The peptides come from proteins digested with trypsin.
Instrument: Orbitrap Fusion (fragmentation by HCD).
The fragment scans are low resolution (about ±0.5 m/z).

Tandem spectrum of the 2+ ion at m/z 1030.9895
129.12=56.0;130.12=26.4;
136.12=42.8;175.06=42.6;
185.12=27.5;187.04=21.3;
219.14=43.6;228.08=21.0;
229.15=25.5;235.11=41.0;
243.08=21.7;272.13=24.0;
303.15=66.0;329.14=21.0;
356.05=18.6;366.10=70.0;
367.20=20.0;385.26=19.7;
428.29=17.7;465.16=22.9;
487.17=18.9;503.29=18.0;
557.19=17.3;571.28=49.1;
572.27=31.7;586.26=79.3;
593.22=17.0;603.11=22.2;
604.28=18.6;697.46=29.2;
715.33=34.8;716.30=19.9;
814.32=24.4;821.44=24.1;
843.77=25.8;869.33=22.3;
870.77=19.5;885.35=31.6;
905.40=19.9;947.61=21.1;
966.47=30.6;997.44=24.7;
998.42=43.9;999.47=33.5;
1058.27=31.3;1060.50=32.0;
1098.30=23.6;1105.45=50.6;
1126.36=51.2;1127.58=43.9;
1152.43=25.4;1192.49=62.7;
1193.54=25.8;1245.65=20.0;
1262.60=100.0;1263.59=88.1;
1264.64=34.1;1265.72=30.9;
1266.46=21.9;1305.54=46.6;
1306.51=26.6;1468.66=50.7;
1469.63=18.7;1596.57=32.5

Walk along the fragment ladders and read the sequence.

Charge 2+ and m/z 1030.9895 put the neutral mass of the precursor at 2059.964 Da.

y ladder (C-terminus first), start = water + proton (19.018):
y1 175.06: +156.04 = R
y2 303.15: +128.09 = K/Q
y(n) 586.26: +283.11 = maybe P + W; order not shown
y(n) 715.33: +129.07 = E
y(n) 814.32: +98.99 = V
y(n) 885.35: +71.03 = A
y(n) 1105.45: +220.10 = maybe G + Y; order not shown
y(n) 1192.49: +87.04 = S
y(n) 1305.54: +113.05 = L/I
y(n) 1468.66: +163.12 = Y
y(n) 1596.57: +127.91 = K/Q
Remainder from the last y ion to MH+: 464.40 = a stretch that the mass alone does not identify

b ladder, starting at 1.007 for a proton, read from the N-terminus:
b2 219.14: +218.13 = maybe A + F, or A + M(+15.99), or C + D, or M + S; order not shown
b3 366.10: +146.96 = F
b4 465.16: +99.06 = V
b5 593.22: +128.06 = K/Q
b7 869.33: +276.11 = maybe E + F, or E + M(+15.99), or L/I + Y; order not shown

Combined: [218.13]FV(K/Q)YLS[220.10]AVE[283.11](K/Q)R. These steps give only the mass of each gap. Read L as L or I.

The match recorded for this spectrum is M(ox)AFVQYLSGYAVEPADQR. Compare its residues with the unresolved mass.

218.13: M(ox)A, 218.073 by calculation
220.10: GY, 220.085 by calculation
283.11: PAD, 283.117 by calculation
The peptide's calculated mass is 2059.967 Da.

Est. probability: 0.99
Identified fragments:
mz,ion
136.12,immonium Y
175.06,y1
219.14,b2
303.15,y2
366.10,b3
367.20,b3 isotope
465.16,b4
586.26,y5
593.22,b5
715.33,y6
716.30,y6 isotope
814.32,y7
869.33,b7
885.35,y8
1105.45,y10
1192.49,y11
1193.54,y11 isotope
1305.54,y12
1306.51,y12 isotope
1468.66,y13
1469.63,y13 isotope
1596.57,y14